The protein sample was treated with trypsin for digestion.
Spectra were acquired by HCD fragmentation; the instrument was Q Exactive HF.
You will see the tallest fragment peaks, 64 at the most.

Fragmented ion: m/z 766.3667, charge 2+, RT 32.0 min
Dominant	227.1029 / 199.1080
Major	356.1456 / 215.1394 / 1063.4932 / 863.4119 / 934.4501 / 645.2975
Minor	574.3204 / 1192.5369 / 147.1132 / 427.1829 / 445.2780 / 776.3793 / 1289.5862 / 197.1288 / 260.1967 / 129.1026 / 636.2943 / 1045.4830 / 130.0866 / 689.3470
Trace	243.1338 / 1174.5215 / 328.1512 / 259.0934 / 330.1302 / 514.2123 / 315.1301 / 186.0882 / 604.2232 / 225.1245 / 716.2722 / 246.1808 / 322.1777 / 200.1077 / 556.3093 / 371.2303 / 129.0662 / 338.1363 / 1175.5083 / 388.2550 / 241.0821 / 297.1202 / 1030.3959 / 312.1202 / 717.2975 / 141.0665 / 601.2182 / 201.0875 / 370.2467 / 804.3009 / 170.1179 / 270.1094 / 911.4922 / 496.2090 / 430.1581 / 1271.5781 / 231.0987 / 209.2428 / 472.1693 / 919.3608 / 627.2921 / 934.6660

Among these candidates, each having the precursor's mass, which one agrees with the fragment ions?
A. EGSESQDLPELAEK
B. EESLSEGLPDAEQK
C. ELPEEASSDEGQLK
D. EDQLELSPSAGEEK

C, peptide ELPEEASSDEGQLK. In terms of matched b and y ions, the counts are 1 for A, 2 for B, 14 for C and 1 for D.

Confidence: 99%
Marked peaks: 129.1026 y1-H2O; 130.0866 y1-NH3; 147.1132 y1; 186.0882 internal GQ; 199.1080 internal PE-CO; 201.0875 internal EA; 215.1394 a2; 225.1245 b2-H2O; 227.1029 internal PE; 231.0987 internal EE-CO; 241.0821 internal EE-H2O; 243.1338 b2; 259.0934 internal EE; 260.1967 y2; 297.1202 internal EGQ-H2O; 312.1202 internal EEA-H2O; 315.1301 internal EGQ; 322.1777 b3-H2O; 330.1302 internal EEA; 338.1363 internal PEE-H2O; 356.1456 internal PEE; 370.2467 y3-H2O; 371.2303 y3-NH3; 388.2550 y3; 427.1829 internal PEEA; 430.1581 internal DEGQ; 445.2780 y4; 514.2123 internal PEEAS; 556.3093 y5-H2O; 574.3204 y5; 636.2943 y12-H2O++; 645.2975 y12++; 689.3470 y6; 776.3793 y7; 863.4119 y8; 934.4501 y9; 1045.4830 y10-H2O; 1063.4932 y10; 1174.5215 y11-H2O; 1175.5083 y11-NH3; 1192.5369 y11; 1271.5781 y12-H2O; 1289.5862 y12